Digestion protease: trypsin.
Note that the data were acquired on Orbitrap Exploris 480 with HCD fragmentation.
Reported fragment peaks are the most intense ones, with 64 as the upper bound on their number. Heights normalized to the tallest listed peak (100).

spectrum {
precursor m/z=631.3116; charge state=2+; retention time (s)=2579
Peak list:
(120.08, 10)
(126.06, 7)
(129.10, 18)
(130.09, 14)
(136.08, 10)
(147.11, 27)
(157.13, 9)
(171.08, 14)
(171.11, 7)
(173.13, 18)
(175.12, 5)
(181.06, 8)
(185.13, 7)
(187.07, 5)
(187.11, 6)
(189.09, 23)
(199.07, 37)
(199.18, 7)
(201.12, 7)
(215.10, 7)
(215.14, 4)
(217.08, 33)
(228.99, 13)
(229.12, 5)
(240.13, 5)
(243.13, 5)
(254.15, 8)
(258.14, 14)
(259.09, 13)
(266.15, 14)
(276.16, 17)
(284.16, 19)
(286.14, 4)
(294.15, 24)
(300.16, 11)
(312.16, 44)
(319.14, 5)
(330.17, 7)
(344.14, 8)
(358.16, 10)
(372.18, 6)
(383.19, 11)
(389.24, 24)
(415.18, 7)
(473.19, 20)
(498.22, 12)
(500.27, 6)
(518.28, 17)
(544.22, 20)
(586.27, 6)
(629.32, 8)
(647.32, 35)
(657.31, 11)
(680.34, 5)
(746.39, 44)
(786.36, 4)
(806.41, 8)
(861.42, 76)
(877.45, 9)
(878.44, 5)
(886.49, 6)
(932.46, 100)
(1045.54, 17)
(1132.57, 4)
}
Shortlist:
1) ESIADVEEIEK, 99%
Mods: none; Molecular formula: C53H88N12O23; Calculated mass: 1260.6085 Da; Precursor error: +0.1 ppm; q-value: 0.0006; Observed mass: 1260.609 Da; Residues whose order the peaks leave open: none
Fragment matches: [(129.10, "y1-H2O+"), (130.09, "y1-NH3+"), (147.11, "y1+"), (157.13, "int(IA-CO)"), (173.13, "int(SI-CO)"), (185.13, "int(IA)"), (187.07, "int(AD)"), (187.11, "int(DV-CO)"), (189.09, "a2+"), (199.07, "b2-H2O+"), (201.12, "int(SI)"), (215.10, "int(DV)"), (215.14, "int(EI-CO)"), (217.08, "b2+"), (229.12, "int(VE)"), (243.13, "int(EI)"), (258.14, "y2-H2O+"), (259.09, "int(EE)"), (276.16, "y2+"), (286.14, "int(ADV)"), (300.16, "int(IAD)"), (312.16, "b3-H2O+"), (330.17, "b3+"), (344.14, "int(DVE)"), (358.16, "int(VEE)"), (383.19, "b4-H2O+"), (389.24, "y3+"), (415.18, "int(ADVE)"), (473.19, "int(DVEE)"), (498.22, "b5-H2O+"), (500.27, "y4-H2O+"), (518.28, "y4+"), (629.32, "y5-H2O+"), (647.32, "y5+"), (746.39, "y6+"), (861.42, "y7+"), (932.46, "y8+"), (1045.54, "y9+"), (1132.57, "y10+")]